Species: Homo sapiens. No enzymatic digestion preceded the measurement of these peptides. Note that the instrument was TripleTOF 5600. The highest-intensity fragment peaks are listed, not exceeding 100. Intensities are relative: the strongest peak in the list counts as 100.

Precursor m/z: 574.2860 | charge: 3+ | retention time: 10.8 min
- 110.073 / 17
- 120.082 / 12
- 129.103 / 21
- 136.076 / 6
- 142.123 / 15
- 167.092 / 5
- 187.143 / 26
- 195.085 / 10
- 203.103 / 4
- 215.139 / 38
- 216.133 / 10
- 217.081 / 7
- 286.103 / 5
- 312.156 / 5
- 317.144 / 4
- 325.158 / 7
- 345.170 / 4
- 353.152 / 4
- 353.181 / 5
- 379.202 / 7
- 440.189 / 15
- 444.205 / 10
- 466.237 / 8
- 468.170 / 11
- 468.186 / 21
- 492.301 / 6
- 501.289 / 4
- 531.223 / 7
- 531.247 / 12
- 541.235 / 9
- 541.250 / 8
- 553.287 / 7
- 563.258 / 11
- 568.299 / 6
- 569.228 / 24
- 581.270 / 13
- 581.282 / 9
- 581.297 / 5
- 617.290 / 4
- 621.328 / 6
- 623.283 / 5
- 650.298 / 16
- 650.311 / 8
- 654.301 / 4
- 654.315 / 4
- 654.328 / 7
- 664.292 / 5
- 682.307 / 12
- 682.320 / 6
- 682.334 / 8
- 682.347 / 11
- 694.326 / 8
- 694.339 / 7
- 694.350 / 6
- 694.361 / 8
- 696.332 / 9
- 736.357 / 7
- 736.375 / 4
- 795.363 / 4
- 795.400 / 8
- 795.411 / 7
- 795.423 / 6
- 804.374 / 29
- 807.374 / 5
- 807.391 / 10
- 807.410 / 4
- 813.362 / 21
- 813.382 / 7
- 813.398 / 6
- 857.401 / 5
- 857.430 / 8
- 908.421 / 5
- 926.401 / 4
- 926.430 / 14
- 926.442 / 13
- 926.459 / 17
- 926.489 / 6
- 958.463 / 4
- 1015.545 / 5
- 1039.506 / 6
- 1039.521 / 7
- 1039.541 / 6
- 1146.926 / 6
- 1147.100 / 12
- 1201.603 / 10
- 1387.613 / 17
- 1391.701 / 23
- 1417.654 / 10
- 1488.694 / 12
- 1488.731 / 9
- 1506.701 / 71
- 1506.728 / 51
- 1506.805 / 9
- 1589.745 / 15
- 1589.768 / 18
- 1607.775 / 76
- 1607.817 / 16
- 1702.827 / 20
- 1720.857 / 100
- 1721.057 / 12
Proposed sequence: ITDSAGHILYSKEDAT (99%)
Elemental formula: C74H117N19O28
Precursor error: +2.7 ppm
Explained intensity: 36%
Bond coverage: 8 of 15
Organism: Homo sapiens
Neutral mass: 1719.836 Da
Identified fragments: 1607.775 is y15, 1506.701 is y14, 215.139 is b2, 804.374 is y15 2+, 187.143 is a2, 1391.701 is y13, 813.362 is y7, 110.073 is immonium H, 650.298 is y6, 1589.745 is y15-H2O, 926.442 is y8, 1488.694 is y14-H2O, 563.258 is y5, 444.205 is KEDA internal, 696.332 is y13 2+, 795.400 is b8, 1039.521 is y9, 136.076 is immonium Y, 682.320 is b7, 908.421 is y8-H2O, 664.292 is b7-H2O, 312.156 is b3-H2O, 795.363 is y7-H2O, 654.315 is a7, 317.144 is y6-NH3 2+